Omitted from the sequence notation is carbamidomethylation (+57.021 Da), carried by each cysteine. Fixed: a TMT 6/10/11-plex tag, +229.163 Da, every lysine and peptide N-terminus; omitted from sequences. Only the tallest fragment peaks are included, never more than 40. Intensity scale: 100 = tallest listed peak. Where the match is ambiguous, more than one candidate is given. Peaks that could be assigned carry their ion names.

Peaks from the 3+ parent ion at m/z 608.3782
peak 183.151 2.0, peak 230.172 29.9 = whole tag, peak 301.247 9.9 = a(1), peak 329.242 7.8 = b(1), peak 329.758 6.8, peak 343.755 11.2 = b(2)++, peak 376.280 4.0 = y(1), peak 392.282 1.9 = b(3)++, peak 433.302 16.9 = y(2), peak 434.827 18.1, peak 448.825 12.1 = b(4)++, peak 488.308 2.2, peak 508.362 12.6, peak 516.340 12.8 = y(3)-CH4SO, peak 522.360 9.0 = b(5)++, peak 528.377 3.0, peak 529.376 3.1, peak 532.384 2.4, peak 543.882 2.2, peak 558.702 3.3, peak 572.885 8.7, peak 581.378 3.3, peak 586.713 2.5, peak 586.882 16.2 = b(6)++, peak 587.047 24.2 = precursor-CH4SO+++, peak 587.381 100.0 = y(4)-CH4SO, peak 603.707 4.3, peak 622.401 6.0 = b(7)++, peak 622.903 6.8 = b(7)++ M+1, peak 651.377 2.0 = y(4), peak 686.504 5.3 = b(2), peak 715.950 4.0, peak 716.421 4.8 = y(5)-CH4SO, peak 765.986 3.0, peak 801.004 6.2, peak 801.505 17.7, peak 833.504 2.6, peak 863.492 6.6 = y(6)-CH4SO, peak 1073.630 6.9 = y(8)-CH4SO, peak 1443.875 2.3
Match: VKPIFEAM(+15.99)GK (confidence 99%)
Modified residues: oxidation on M8 | Theoretical neutral mass: 1822.0995 Da | Mass error: +7.3 ppm | Bond coverage: 9 of 9 | Organism: Desulfitobacterium hafniense | Precursor neutral mass: 1822.113 Da | Order not shown by the fragments: none

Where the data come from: The sample derives from Desulfitobacterium hafniense DCB-2. Sample details: strain: DCB-2; material: cells; extract: OFF-Gel peptide fraction; fraction: 11. Digestion enzyme: trypsin. MS2 spectra: HCD, acquired on Orbitrap Fusion Lumos.